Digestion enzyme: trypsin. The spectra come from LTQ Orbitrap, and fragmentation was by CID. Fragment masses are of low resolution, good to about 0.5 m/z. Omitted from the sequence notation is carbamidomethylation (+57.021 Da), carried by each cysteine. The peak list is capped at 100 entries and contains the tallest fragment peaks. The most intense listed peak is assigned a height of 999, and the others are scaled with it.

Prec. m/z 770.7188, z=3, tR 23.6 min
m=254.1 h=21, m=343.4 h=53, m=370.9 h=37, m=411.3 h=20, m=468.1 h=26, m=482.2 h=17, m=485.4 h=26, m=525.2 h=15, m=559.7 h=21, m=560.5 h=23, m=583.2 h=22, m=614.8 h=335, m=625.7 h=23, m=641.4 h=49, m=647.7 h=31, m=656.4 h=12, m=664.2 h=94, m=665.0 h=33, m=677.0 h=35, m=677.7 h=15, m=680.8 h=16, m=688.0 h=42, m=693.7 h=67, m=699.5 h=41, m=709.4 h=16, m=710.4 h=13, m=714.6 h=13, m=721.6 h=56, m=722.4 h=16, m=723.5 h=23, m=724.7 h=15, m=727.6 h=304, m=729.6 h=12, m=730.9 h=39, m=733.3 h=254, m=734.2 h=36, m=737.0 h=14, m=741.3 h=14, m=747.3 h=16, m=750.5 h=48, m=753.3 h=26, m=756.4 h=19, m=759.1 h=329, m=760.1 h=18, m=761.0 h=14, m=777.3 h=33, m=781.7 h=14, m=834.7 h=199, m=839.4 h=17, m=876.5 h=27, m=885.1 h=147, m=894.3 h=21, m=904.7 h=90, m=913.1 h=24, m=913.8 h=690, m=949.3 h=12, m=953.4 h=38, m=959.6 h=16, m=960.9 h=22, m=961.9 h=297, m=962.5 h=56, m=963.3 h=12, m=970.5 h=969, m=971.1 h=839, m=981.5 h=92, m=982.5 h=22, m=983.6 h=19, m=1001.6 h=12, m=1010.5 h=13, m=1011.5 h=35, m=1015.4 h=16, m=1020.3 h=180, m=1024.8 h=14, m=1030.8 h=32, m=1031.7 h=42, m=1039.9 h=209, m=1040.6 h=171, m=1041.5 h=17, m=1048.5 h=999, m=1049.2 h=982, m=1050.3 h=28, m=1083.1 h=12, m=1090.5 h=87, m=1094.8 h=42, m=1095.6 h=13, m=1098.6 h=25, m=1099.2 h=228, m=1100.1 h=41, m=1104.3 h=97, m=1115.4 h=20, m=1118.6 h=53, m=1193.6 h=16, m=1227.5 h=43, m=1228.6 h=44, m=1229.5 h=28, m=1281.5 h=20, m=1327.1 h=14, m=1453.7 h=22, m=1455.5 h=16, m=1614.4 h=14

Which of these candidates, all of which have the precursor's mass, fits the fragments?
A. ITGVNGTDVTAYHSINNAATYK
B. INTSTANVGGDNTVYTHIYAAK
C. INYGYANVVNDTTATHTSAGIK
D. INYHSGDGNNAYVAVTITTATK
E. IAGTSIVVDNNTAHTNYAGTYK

Option A: ITGVNGTDVTAYHSINNAATYK. Matching b and y ions: 23 for A, 3 for B, 4 for C, 6 for D and 8 for E.

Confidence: 99%
Fragment assignments: [(254.1, "b3-18"), (485.4, "b5"), (559.7, "y10^2"), (677.0, "y12^2"), (727.6, "y13^2"), (733.3, "y21^3"), (834.7, "y15^2"), (885.1, "y16^2"), (894.3, "y8"), (904.7, "y17-18^2"), (913.8, "y17^2"), (961.9, "y18-18^2 or y18-17^2"), (970.5, "y18^2"), (981.5, "y9"), (982.5, "y9 13C"), (1020.3, "y19^2"), (1039.9, "y20-18^2 or y20-17^2"), (1048.5, "y20^2"), (1090.5, "y21-17^2 or y21-18^2"), (1099.2, "y21^2"), (1118.6, "y10"), (1453.7, "y13")]